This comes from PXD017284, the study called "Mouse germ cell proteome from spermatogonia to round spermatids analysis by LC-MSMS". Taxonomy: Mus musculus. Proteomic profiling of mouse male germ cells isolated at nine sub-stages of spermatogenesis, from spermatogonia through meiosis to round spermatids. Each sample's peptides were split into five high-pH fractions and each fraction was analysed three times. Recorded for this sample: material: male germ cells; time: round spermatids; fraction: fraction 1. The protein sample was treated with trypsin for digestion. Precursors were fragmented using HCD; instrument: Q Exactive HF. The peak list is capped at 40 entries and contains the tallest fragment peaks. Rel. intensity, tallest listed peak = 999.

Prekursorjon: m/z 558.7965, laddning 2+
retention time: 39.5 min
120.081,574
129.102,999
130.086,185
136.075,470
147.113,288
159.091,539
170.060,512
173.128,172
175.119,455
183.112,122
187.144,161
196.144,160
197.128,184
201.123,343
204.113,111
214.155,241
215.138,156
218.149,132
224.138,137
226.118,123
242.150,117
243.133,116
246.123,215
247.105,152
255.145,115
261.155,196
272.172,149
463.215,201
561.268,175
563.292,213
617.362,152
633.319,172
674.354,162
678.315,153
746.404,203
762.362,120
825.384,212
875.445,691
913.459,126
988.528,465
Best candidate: QLLEGISDNK
Certainty: 99%
Mods: none
Formula: C47H81N13O18
Calculated mass: 1115.5823 Da
Mass error: -3.4 ppm
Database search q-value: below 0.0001
Protein match: Dynein regulatory complex subunit 5 (Tcte1, A6H639)
Organism: Mus musculus
Observed mass: 1115.578 Da
Residues whose order the peaks leave open: G5-I6, S7-D8
Matched peaks: y1-H2O (129.102), y1-NH3 (130.086), y1 (147.113), a2 (214.155), b2-H2O (224.138), b2 (242.150), y2 (261.155), y4 (463.215), y6 (633.319), y7 (762.362), y8 (875.445), y9 (988.528)